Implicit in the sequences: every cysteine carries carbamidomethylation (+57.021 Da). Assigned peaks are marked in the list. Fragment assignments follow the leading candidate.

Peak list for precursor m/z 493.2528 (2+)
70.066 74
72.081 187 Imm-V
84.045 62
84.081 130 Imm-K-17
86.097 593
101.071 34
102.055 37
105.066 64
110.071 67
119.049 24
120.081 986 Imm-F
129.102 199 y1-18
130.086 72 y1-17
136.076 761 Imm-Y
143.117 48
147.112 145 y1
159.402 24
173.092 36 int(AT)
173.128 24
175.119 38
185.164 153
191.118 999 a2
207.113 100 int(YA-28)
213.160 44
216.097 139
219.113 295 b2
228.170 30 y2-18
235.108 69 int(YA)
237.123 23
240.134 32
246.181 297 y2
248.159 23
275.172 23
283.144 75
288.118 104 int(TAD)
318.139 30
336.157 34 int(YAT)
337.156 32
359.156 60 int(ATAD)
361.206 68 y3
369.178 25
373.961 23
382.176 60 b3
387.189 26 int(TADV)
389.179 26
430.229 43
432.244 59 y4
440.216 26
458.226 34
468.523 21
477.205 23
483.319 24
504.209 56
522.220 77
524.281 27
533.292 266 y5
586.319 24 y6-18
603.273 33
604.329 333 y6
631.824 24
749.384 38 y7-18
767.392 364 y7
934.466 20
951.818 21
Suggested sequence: AFYATADVK
Certainty: 99%
Chemical formula: C46H68N10O14 | Theoretical neutral mass: 984.4916 Da | Precursor mass error: -0.6 ppm | Cleavages seen: 7 of 8 | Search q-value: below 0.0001 | Source protein: 3-ketoacyl-(Acyl-carrier-protein) reductase (fabG, A0ABN3ZCV7) | Organism: Bacillus atrophaeus | Measured neutral mass: 984.491 Da

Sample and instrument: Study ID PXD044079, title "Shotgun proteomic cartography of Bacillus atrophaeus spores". Sampled organism(s): Bacillus atrophaeus ATCC 9372. Experimental condition: strain: ATCC 9372; material: spores; extract: SDS-PAGE single band, trypsin digest. Proteins were subjected to digestion with trypsin. Mass spectrometer used: Q Exactive HF.